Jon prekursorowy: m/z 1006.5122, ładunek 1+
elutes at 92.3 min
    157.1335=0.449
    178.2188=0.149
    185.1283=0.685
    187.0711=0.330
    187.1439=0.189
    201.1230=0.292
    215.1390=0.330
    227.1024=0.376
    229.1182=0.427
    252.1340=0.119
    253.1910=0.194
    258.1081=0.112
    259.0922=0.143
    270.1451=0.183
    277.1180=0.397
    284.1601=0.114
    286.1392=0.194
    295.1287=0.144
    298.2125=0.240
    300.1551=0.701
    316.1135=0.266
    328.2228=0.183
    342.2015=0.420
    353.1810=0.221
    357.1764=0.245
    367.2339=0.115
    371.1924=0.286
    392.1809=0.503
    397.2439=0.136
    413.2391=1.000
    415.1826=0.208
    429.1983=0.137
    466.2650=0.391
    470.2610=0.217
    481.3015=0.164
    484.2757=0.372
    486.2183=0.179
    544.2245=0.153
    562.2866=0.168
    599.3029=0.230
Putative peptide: not identified
Measured neutral mass: 1005.505 Da

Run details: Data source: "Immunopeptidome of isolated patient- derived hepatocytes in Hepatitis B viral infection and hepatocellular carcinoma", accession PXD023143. Sampled organism(s): Homo sapiens. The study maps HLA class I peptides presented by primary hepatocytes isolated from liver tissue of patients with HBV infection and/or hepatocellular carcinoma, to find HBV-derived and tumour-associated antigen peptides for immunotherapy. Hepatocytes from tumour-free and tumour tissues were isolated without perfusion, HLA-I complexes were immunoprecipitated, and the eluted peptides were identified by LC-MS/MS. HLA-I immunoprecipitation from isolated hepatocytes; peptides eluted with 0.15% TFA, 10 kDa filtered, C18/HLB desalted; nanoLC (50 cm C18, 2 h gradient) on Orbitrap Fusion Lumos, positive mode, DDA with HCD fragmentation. Experimental condition: extract: HLA-I bound peptides (immunoprecipitation). The analysis was done without digesting the sample with a protease. The peptide ions were fragmented by HCD; the mass spectrometer was Orbitrap Fusion Lumos.